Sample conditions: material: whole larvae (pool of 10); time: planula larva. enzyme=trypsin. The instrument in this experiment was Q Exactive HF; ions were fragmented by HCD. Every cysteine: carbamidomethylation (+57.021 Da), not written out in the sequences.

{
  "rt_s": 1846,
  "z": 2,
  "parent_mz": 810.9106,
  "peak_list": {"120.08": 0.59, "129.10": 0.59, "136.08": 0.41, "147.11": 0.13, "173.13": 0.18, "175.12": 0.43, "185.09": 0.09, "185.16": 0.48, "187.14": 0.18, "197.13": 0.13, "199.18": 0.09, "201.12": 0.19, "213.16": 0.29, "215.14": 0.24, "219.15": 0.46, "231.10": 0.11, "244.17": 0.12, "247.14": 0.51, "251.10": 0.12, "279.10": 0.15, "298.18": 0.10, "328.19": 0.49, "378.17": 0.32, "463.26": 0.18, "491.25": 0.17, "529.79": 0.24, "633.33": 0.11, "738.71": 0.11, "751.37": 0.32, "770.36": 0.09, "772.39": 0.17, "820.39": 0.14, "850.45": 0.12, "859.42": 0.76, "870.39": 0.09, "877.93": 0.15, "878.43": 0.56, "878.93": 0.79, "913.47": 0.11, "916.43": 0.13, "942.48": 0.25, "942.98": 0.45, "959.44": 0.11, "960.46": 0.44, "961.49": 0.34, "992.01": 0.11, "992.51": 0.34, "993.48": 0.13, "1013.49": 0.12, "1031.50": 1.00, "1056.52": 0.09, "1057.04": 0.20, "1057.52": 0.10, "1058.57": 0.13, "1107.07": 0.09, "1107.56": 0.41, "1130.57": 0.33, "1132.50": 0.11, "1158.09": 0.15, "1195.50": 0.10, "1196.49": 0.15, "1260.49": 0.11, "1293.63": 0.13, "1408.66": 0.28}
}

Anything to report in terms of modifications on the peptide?
None to report.

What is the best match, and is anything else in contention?
IVDYVATPEELSER (0.99)

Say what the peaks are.
  175.12 y1
  859.42 y7
  960.46 y8
  1031.50 y9
  1130.57 y10
  1293.63 y11
  1408.66 y12
  213.16 b2
  328.19 b3
  491.25 b4
  1013.49 y9-18
  185.16 a2
  463.26 a4
  378.17 int. VDY
  136.08 imm Y

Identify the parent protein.
Enoyl reductase (ER) domain-containing protein (pdam_00018713, A0A3M6TYP5, Pocillopora damicornis), residues 250 to 263; number of other genes with the same peptide: 1.